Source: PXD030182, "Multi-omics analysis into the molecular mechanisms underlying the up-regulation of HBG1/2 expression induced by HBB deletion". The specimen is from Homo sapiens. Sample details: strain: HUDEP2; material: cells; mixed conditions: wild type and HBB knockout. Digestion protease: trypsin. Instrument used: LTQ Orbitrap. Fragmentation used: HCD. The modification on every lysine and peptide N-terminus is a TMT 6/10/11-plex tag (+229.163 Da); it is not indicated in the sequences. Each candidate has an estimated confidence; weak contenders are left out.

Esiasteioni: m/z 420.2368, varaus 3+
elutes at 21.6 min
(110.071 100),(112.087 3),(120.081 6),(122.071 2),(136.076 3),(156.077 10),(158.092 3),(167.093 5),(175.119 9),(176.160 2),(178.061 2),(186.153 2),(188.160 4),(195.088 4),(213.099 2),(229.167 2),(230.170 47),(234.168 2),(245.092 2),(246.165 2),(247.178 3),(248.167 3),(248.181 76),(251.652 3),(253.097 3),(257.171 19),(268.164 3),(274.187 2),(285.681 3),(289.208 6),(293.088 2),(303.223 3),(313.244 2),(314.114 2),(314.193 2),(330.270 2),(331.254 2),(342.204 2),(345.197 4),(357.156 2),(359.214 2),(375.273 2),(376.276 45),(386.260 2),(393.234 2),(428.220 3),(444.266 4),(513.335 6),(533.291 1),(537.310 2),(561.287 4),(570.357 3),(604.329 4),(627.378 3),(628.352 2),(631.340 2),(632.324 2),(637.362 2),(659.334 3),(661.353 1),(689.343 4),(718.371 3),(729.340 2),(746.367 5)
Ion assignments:
376.276	y1 +K
513.335	y2 +H
257.171	y2++
570.357	y3 +G
285.681	y3++
627.378	y4 +G
314.193	y4++
561.287	b3 +N(-nh3)FS
632.324	b4 +A
689.343	b5 +G
746.367	b6 +G
729.340	b6-NH3
533.291	a3
604.329	a4
661.353	a5
718.371	a6
167.093	int GH-CO
195.088	int GH
110.071	imm(H)
120.081	imm(F)
230.170	intact tag
What it could be:
#1 N(-nh3)FSAGGHK | medium, 70%
Neutral mass: 1257.689 Da